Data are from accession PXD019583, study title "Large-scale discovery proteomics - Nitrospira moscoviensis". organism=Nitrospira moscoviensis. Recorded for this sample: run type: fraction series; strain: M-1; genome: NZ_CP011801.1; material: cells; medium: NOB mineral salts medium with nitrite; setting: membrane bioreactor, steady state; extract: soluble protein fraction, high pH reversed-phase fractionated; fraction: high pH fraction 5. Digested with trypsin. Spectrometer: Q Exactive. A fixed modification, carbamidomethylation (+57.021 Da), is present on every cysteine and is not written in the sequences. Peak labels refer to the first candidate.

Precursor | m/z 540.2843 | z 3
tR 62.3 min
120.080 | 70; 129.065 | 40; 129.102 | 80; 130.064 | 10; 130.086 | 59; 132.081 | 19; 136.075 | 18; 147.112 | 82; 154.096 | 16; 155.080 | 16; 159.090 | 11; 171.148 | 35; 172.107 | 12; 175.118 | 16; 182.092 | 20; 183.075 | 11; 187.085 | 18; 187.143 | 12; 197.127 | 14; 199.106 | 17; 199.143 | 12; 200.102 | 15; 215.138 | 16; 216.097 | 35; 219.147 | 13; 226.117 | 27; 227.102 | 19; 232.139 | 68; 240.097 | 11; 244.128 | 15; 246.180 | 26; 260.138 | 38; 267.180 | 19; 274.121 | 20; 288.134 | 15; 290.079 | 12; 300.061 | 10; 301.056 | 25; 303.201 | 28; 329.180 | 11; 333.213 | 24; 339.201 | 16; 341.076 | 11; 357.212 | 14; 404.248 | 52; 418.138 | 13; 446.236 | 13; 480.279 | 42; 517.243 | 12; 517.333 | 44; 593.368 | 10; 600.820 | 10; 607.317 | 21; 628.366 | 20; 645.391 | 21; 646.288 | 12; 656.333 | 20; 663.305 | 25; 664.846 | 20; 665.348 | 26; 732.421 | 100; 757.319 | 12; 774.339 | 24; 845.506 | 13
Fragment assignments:
147.112  y1
246.180  y2
303.201  y3
404.248  y4
517.333  y5
645.391  y6
732.421  y7
845.506  y8
244.128  b2
357.212  b3
517.243  b4
646.288  b5
774.339  b6
129.102  y1-H2O
130.086  y1-NH3
628.366  y6-NH3
226.117  b2-H2O
227.102  b2-NH3
339.201  b3-H2O
757.319  b6-NH3
329.180  int(QIS)
418.138  int(CEQ)
Rank 1: DKLCEQISQITGVK
Estimated confidence: firm
Elemental formula: C68H119N19O24S | Theoretical neutral mass: 1617.8396 Da | Precursor mass error: -5.3 ppm | Intensity explained: 44% | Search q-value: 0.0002 | Organism: Nitrospira moscoviensis | Precursor neutral mass: 1617.831 Da | Order not fixed by the main ion series: D1-K2